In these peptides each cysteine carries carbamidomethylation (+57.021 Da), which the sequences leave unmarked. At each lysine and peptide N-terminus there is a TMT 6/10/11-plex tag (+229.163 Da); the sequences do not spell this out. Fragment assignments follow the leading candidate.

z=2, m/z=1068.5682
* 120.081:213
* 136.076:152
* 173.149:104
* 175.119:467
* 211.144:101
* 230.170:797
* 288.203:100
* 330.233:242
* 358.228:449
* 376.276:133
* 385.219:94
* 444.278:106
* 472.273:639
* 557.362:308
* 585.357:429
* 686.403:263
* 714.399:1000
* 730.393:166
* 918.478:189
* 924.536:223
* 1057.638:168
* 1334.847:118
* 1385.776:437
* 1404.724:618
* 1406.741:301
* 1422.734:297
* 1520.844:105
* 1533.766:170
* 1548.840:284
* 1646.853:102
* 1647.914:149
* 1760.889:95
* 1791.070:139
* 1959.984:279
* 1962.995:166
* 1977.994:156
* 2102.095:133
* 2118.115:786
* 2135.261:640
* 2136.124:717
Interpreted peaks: -
Candidate: no reliable match

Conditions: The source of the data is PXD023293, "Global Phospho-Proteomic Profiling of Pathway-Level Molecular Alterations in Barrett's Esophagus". Sample source (organism): Homo sapiens. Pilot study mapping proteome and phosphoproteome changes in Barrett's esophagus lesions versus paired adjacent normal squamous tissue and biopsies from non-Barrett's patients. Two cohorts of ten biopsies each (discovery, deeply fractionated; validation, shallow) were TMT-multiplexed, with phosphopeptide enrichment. Conditions of this sample: material: esophageal biopsy; multiplexed: Barrett's esophagus, paired adjacent normal and non-Barrett's control biopsies. The protease here was trypsin. Instrument | Q Exactive HF-X. The peak lists were processed by MaxQuant, which moves fragments of known charge to their 1+ m/z.